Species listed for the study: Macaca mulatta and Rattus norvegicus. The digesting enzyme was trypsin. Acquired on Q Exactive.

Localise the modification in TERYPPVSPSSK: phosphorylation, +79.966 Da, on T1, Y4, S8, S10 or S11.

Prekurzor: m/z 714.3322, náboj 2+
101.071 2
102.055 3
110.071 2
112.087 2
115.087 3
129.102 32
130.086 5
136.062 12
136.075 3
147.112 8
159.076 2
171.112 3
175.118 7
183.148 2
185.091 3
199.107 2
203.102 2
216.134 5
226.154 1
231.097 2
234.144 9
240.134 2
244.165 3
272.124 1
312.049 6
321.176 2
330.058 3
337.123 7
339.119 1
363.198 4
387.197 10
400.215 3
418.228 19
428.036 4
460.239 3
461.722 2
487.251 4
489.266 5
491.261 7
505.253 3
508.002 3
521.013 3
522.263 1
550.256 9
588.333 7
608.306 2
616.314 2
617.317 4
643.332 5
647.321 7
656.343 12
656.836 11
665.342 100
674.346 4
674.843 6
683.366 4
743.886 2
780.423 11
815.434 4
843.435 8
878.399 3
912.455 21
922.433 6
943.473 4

Site assignment: S8 (TERYPPVS[Phospho]PSSK). ion(s): y3 at 321.176 and y4 at 418.228 | fits: S8 | does not fit: S10. The fragment evidence, y2 at 234.144, y3 at 321.176 and y4 at 418.228, agrees with S8 but not with S11. The fragment evidence, b4 at 550.256, b7 at 843.435 and y8 at 878.399, agrees with S8 but not with Y4.

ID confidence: very strong, 99%
What each peak is: 147.112 is y1 +K; 234.144 is y2 +S; 321.176 is y3 +S; 418.228 is y4 +P; 878.399 is y8; 231.097 is b2 +TE; 387.197 is b3 +R; 550.256 is b4 +Y; 843.435 is b7 +PPV; 129.102 is y1-18; 130.086 is y1-17; 216.134 is y2-18; 400.215 is y4-18; 487.251 is y5-98; 683.366 is y7-98; 780.423 is y8-98; 912.455 is b8-98; 505.253 is b9-98^2+; 203.102 is a2; 522.263 is a4; 815.434 is a7; 665.342 is precursor-98^2+; 185.091 is int. PS; 272.124 is int. PSS; 102.055 is E immonium; 112.087 is R-17 immonium; 136.075 is Y immonium